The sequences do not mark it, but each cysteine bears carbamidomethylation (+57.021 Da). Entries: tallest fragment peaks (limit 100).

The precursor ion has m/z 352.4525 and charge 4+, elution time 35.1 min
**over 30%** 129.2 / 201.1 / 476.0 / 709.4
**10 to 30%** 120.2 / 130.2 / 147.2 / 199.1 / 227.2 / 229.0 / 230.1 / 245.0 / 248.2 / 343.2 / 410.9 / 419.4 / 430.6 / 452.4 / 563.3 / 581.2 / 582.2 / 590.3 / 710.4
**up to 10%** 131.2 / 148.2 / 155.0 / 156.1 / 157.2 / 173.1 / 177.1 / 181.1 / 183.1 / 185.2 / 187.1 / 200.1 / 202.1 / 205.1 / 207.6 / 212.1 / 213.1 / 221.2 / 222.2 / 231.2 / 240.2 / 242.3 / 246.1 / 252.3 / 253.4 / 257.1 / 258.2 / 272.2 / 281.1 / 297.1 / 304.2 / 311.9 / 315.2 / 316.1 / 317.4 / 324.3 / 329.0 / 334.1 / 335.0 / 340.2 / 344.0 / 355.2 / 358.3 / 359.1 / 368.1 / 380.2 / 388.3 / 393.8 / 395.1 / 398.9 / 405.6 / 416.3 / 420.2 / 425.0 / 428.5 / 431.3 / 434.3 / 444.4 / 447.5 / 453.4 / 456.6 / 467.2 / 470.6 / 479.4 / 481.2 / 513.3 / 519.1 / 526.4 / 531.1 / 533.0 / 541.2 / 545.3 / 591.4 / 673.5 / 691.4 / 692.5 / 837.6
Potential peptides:
#1 VEDILKKEGFTK: 99%
Mods: none; Formula: C64H107N15O20; Calculated monoisotopic mass: 1405.7817 Da; Explained intensity: 40%; Backbone bonds with an ion: 7 of 11; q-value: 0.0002; Protein match: PepSY domain-containing protein (BK022_25465, A0A1S1P009); Position in protein: 34-45; Protein's organism: Methylorubrum extorquens
Peak labels: 120.2 (F immonium) | 129.2 (y1-H2O) | 147.2 (y1) | 201.1 (a2) | 248.2 (y2) | 419.4 (y7 2+) | 434.3 (y4-H2O) | 452.4 (y4) | 453.4 (y4 isotope) | 476.0 (y8 2+) | 563.3 (y5-H2O) | 581.2 (y5 or y10-H2O 2+) | 590.3 (y10 2+) | 709.4 (y6) | 710.4 (y6 isotope) | 837.6 (y7)

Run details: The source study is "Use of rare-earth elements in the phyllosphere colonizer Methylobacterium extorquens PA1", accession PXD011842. The biological material was derived from Methylorubrum extorquens PA1. Conditions of this sample: strain: PA1; material: bacterial cells; setting: in planta (Arabidopsis thaliana phyllosphere). The proteins were cleaved with trypsin. The instrument was Orbitrap Fusion, and the fragmentation method was HCD. Fragment tolerance: 0.5 m/z.